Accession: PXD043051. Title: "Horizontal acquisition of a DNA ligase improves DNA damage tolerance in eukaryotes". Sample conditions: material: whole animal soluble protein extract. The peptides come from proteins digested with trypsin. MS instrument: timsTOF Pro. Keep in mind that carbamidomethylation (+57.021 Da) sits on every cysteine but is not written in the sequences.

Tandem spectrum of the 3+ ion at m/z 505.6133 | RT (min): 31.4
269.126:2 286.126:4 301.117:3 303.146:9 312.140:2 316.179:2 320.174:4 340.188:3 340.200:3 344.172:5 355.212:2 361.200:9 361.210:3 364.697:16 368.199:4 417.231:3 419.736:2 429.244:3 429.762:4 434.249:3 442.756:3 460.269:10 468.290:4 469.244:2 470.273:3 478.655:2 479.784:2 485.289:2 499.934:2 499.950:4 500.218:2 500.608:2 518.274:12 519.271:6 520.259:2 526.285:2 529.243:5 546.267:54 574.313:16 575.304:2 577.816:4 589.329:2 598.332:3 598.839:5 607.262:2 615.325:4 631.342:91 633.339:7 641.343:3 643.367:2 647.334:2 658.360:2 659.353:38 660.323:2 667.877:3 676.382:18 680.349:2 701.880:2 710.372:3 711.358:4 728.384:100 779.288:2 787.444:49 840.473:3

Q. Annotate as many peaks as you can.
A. y2 = 361.200, y3 = 460.269, y4 = 574.313, y5 = 631.342, y6 = 728.384, y6++ = 364.697, y8++ = 485.289, y10++ = 598.332, y11++ = 676.382, b2 = 320.174, b3 = 417.231, b4 = 546.267, b5 = 659.353, b6 = 787.444, b7++ = 442.756, b10++ = 577.816, y2-NH3 = 344.172, y6-NH3 = 711.358, y10-H2O++ = 589.329, y11-NH3++ = 667.877, b2-NH3 = 303.146, b4-NH3 = 529.243, b5-H2O = 641.343, b9-H2O++ = 519.271, a4 = 518.274, precursor-NH3+++ = 499.934, int PGN = 269.126, int PEL = 340.188, y10++ iso1 = 598.839

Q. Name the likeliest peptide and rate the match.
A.
  YRPELKPGNVWR (0.99)

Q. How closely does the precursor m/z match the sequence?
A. A theoretical m/z of 505.6124 puts the error at +1.8 ppm.

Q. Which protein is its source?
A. Oxidoreductase (EDS130_LOCUS38557, A0A815NEK1, Adineta ricciae), residues 173 to 184; number of other genes with the same peptide: 2.